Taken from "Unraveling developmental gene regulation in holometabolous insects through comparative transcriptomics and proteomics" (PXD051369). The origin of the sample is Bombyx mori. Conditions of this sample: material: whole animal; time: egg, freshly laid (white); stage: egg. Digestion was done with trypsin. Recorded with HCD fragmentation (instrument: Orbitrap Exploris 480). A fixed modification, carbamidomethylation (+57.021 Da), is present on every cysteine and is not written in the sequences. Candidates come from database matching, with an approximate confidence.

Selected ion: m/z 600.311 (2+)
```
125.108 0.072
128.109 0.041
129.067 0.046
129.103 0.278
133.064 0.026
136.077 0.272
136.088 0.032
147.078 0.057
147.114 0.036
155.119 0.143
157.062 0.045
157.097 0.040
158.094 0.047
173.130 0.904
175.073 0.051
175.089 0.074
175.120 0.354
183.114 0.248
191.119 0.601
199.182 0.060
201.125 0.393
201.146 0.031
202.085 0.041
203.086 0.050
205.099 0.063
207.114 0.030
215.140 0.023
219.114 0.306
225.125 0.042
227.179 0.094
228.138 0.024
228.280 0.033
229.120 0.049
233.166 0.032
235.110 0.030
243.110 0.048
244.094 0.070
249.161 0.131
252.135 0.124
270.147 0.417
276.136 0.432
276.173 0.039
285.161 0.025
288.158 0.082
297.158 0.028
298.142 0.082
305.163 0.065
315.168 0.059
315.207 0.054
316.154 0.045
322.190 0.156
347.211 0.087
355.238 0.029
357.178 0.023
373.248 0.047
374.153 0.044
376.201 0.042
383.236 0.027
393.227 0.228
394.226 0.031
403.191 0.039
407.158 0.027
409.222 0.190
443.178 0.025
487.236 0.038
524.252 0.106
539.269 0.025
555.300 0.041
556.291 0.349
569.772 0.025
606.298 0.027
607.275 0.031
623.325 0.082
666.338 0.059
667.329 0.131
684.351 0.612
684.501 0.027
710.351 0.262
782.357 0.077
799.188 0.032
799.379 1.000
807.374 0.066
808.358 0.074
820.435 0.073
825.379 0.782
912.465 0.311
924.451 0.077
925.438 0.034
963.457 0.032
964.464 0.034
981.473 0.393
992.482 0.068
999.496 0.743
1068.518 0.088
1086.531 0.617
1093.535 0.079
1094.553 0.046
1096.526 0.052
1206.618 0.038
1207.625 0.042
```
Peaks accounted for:
ion	m/z
y1	175.120
y2	322.190
y3	393.227
y4	556.291
y5	684.351
y6	799.379
y7	912.465
y8	999.496
y9	1086.531
b2	201.125
b3	288.158
y1-NH3	158.094
y2-NH3	305.163
y3-NH3	376.201
y4-NH3	539.269
y5-NH3	667.329
y6-NH3	782.357
y9-H2O	1068.518
b2-H2O	183.114
b3-H2O	270.147
b4-H2O	383.236
a2	173.130
int(SS-CO)	147.078
int(SS-H2O)	157.062
int(SS)	175.073
int(AF-CO)	191.119
int(YA-CO)	207.114
int(AF)	219.114
int(LD)	229.120
int(YA)	235.110
int(DQ)	244.094
int(SLD-H2O)	298.142
int(SLD)	316.154
int(LDQ)	357.178
int(DQY)	407.158
imm(Y)	136.077
Shortlist: {"LSSLDQYAFR": "99%"}
Share of listed intensity explained: 62% | From protein: T-complex protein 1 subunit epsilon (101743807, A0A8R1WPM8) | Residues: 441-450 | Organism: Bombyx mori